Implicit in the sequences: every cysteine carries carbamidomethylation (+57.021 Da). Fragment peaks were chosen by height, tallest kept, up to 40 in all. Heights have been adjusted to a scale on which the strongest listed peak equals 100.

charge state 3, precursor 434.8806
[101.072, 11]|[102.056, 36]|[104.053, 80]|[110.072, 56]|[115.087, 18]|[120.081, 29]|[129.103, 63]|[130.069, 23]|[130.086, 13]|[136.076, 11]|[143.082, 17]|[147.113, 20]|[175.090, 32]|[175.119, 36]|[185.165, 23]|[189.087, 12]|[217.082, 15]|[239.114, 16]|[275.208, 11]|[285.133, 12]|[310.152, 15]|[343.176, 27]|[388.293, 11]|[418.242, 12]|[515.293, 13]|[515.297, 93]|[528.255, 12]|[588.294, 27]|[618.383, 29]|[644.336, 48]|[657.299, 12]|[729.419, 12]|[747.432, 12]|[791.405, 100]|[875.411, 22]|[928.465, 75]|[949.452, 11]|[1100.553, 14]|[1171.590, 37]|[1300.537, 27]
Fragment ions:
102.056: imm E
104.053: imm M
110.072: imm H
115.087: int. AA-CO
120.081: imm F
143.082: int. AA
175.090: a2+
175.119: y1+
239.114: int. TH
285.133: int. HF
310.152: int. ATH
418.242: y4+
515.293: y5+
644.336: y6+
791.405: y7+
928.465: y8+
1100.553: y10+
1171.590: y11+
Matches: {"MAATHFEPTAAR": "99%"}
Molecular formula: C56H87N17O17S
Calculated mass: 1301.6187 Da
Error: +1.0 ppm
Bonds covered: 8 of 11
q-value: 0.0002
Source protein: Aminopeptidase (Tb03.48K5.390, Q582Q6)
Position in protein: 128-139
Measured neutral mass: 1301.620 Da
Order not shown by the fragments: A3-T4, T9-A11

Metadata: The biological source of the sample is Trypanosoma brucei. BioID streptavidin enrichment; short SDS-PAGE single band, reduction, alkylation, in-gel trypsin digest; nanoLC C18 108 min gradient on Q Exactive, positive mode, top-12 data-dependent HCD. Experimental condition: material: cells; time: bloodstream form. Peptides were produced with trypsin as the protease. Source instrument: Q Exactive. These are deconvoluted peaks, so an ion of higher charge, the precursor included, can appear at its 1+ m/z.